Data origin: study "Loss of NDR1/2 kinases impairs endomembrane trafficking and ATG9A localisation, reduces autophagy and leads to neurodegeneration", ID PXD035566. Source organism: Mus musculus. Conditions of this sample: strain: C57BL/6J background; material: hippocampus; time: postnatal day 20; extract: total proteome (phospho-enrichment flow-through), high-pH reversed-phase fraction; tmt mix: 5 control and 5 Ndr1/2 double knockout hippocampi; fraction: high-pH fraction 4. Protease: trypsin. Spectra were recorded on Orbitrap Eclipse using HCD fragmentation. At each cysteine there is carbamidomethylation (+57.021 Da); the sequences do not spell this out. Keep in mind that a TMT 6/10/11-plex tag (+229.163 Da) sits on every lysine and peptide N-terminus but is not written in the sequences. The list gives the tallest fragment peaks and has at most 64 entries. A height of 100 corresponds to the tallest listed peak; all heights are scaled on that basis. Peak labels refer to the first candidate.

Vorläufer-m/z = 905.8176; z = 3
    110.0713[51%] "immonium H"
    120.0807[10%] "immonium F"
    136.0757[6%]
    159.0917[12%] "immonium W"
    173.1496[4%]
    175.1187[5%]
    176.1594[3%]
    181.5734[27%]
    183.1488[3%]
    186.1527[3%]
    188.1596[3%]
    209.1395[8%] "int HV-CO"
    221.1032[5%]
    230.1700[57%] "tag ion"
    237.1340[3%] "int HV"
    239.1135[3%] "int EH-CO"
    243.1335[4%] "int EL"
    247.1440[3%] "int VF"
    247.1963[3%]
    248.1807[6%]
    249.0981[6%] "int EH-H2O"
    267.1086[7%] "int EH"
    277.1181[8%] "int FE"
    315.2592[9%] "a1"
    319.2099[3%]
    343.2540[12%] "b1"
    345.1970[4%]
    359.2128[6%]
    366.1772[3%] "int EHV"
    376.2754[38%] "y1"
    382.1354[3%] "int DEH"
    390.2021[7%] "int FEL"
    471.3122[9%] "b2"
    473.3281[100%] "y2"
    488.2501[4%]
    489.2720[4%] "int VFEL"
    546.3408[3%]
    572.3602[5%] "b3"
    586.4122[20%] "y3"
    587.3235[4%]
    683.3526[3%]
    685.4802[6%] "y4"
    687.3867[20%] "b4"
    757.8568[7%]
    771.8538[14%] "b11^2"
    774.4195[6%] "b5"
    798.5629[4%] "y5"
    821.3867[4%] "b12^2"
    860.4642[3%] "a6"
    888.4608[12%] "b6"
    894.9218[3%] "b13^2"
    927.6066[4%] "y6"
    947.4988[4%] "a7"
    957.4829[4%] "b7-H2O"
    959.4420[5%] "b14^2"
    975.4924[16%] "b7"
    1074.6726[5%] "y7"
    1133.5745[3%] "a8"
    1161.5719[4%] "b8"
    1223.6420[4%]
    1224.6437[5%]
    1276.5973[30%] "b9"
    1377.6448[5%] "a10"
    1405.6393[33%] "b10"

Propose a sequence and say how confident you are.
LQTDSNSWDEHVFELVLPK
Chance of being right: 99%